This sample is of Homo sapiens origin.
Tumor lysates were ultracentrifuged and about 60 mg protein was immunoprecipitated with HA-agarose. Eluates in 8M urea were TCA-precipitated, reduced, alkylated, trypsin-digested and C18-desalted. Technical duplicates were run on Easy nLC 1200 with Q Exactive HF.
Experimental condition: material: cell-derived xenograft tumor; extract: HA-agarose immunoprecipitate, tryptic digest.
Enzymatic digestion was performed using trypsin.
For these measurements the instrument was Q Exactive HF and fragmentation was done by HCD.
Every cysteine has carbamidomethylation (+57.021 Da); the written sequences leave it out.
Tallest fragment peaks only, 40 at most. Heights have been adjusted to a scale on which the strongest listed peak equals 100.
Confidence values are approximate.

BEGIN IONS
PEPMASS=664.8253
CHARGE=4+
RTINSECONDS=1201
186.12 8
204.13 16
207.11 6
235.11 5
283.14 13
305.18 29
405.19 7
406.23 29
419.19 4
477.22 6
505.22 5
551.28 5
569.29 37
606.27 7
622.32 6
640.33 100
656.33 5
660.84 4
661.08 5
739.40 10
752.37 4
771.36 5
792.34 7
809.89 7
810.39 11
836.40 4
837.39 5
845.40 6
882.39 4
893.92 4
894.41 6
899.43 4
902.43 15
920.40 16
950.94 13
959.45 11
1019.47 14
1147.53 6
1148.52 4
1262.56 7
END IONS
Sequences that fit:
  FYGHTWQVQDKIDANNVAYTTGK: 99%
Matched intensity: 88% | Protein match: Gamma-butyrobetaine dioxygenase (BBOX1, O75936) | Protein positions: 176-198 | Organism: Homo sapiens | Observed mass: 2655.272 Da | Cleavage: one end was not made by the enzyme | Order not shown by the fragments: F1-H4, K11-I12
Ions assigned: 204.13 (y2) | 305.18 (y3) | 406.23 (y4) | 569.29 (y5) | 640.33 (y6) | 739.40 (y7) | 622.32 (y17(3+)) | 505.22 (b4) | 606.27 (b5) | 792.34 (b6) | 920.40 (b7) | 1019.47 (b8) | 1147.53 (b9) | 1262.56 (b10) | 752.37 (b12(2+)) | 809.89 (b13(2+)) | 845.40 (b14(2+)) | 902.43 (b15(2+)) | 959.45 (b16(2+)) | 837.39 (b22(3+)) | 186.12 (y2-18) | 551.28 (y5-18) | 950.94 (b16-17(2+)) | 283.14 (a2) | 477.22 (a4) | 207.11 (internal-AY-28) | 235.11 (internal-AY) | 810.39 (b13(2+)+i)